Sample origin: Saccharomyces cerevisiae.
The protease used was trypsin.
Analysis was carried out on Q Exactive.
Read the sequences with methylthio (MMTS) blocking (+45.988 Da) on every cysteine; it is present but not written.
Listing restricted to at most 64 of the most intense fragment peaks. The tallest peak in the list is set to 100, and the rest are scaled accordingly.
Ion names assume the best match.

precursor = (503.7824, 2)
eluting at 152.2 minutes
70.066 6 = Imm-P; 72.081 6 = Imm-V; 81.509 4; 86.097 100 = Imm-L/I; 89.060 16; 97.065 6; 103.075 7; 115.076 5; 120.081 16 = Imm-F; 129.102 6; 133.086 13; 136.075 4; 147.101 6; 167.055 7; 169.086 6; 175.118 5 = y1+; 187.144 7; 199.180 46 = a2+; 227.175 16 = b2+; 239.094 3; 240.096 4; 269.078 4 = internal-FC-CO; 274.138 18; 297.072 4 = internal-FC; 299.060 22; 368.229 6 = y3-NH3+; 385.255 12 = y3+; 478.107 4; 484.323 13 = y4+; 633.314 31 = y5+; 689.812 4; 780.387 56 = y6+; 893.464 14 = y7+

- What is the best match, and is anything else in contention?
  ILFCVPLR
Chance of being right: 99%

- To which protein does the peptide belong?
  Mannan polymerase II complex ANP1 subunit (ANP1, P32629), residues 83 to 90.

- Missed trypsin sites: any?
  No site was missed.